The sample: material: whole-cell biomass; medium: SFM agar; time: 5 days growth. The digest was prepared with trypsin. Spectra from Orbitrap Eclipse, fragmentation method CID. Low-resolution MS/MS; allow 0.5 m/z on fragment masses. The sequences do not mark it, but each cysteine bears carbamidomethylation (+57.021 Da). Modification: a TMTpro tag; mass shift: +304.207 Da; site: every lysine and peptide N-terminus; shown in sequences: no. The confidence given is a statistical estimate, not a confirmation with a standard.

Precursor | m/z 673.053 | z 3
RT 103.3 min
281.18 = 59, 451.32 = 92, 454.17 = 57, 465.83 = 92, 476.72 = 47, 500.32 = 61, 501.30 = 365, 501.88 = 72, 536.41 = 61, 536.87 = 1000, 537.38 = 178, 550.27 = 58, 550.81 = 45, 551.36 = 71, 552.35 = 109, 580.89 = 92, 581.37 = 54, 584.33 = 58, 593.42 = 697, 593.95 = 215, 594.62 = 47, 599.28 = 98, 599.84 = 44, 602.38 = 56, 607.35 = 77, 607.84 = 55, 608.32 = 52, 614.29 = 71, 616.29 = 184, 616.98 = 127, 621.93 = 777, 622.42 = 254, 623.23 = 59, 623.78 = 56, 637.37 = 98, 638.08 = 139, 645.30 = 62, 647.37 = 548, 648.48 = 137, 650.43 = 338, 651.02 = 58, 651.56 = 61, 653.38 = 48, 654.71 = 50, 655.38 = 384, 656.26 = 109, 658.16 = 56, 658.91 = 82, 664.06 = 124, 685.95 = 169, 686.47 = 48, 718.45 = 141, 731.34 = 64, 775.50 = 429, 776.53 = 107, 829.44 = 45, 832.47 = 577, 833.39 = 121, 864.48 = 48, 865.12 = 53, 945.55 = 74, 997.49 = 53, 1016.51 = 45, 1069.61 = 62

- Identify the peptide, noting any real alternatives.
  QIAALEAALGGAPLFDR (0.99)

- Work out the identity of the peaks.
  550.27 y4+, 647.37 y5+, 718.45 y6+, 775.50 y7+, 832.47 y8+, 945.55 y9+, 1016.51 y10+, 465.83 b6++, 501.30 b7++, 536.87 b8++, 593.42 b9++, 621.93 b10++, 650.43 b11++, 685.95 b12++, 1069.61 y11-H2O+, 648.48 y5+ isotope, 776.53 y7+ isotope, 833.39 y8+ isotope